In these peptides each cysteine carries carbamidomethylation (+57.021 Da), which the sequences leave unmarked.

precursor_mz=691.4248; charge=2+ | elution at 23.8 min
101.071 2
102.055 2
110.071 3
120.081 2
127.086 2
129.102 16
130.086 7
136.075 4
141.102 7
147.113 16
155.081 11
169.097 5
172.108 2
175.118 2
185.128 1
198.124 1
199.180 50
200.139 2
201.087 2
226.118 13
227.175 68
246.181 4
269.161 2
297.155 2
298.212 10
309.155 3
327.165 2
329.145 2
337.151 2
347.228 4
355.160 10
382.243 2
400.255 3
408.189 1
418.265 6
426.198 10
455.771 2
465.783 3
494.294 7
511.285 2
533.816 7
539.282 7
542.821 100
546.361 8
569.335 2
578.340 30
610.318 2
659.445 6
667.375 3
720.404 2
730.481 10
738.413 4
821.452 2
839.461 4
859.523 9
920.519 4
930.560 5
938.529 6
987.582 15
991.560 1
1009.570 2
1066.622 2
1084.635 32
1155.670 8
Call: LLAPGAEAIKATVK
Certainty: very high, 99%
Modifications: none | Elemental formula: C63H112N16O18 | Theoretical neutral mass: 1380.8341 Da | Mass error: +0.7 ppm | Matched intensity: 90% | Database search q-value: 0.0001 | From protein: Fructose-1,6-bisphosphate aldolase, class II (fba, C7G5D8) | Residues: 262-275 | Species: Roseburia intestinalis | Precursor neutral mass: 1380.835 Da
Assigned peaks: {"y_11++": 542.82, "b_2": 227.18, "a_2": 199.18, "y_11": 1084.64, "y_12++": 578.34, "y_1": 147.11, "y_1-H2O": 129.10, "y_10": 987.58, "internal APG": 226.12, "internal PG": 155.08, "y_7": 730.48, "b_3": 298.21, "internal PGAEA": 426.20, "internal PGAE": 355.16, "y_8": 859.52, "y_12": 1155.67, "y_5": 546.36, "y_11-H2O++": 533.82, "internal PGAEAI": 539.28, "y_10++": 494.29, "y_1-NH3": 130.09, "internal AP-CO": 141.10, "y_6": 659.45, "y_4": 418.27, "y_9": 930.56, "internal AP": 169.10, "y_2": 246.18, "y_3": 347.23, "y_4-H2O": 400.26, "y_9++": 465.78, "internal GAEA": 329.15, "y_12-H2O++": 569.34, "internal PG-CO": 127.09, "internal APGA": 297.16, "internal KA": 200.14, "internal AE": 201.09, "y_11-H2O": 1066.62, "imm(E)": 102.06, "internal LA": 185.13}

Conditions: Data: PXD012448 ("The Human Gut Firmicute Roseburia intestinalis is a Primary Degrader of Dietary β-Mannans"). The sample under study is from Roseburia intestinalis L1-82. The sample: strain: L1-82; genome: PRJNA30005; medium: YCFA with 0.5% glucose; time: mid-exponential phase. Digested with trypsin. Fragmentation was carried out by HCD, with Q Exactive as the instrument.